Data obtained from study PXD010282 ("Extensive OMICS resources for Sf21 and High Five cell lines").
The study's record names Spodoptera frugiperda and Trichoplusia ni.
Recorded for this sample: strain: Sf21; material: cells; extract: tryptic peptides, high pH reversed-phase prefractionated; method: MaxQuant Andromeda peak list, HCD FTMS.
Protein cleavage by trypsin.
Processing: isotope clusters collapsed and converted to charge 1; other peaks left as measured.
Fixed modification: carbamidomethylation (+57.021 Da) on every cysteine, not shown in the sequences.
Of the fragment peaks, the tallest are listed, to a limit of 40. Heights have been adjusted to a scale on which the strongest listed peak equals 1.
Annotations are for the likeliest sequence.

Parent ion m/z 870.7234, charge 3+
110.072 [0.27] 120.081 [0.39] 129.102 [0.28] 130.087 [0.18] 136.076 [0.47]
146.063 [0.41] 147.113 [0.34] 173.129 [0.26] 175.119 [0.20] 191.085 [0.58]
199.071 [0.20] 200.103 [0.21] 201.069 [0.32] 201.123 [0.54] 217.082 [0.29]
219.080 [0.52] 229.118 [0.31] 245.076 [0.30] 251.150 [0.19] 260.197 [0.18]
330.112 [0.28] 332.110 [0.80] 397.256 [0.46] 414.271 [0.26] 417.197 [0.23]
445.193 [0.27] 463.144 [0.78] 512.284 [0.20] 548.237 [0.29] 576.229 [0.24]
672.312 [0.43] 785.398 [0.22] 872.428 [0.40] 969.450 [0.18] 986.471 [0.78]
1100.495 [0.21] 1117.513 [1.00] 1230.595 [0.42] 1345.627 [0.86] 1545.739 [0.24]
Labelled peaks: 147.113 -> y1 +K | 260.197 -> y2 +I | 397.256 -> y3 +H | 512.284 -> y4 +D | 672.312 -> y5 +C | 785.398 -> y6 +L | 872.428 -> y7 +S | 986.471 -> y8 +N | 1117.513 -> y9 +M | 1230.595 -> y10 +I | 1345.627 -> y11 +D | 1545.739 -> y13 +SI | 219.080 -> b2 +MS | 463.144 -> b4 +ED | 576.229 -> b5 +I | 129.102 -> y1-H2O | 130.087 -> y1-NH3 | 969.450 -> y8-NH3 | 1100.495 -> y9-NH3 | 201.069 -> b2-H2O | 330.112 -> b3-H2O | 191.085 -> a2 | 548.237 -> a5 | 173.129 -> int SI-CO | 199.071 -> int SE-H2O | 201.123 -> int SI | 217.082 -> int SE | 229.118 -> int DI | 245.076 -> int ED | 251.150 -> int HI | 332.110 -> int SED | 445.193 -> int SEDI | 110.072 -> H immonium
Best hit: MSEDILNDM(+15.99)SIDIMNSLCDHIK
Est. probability: 99%
Close rivals: none found
Modified residues: oxidation on M9; Formula: C106H176N28O40S4; Calculated monoisotopic mass: 2609.1481 Da; Error: +0.1 ppm; Intensity explained: 85%; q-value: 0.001; Neutral mass: 2609.148 Da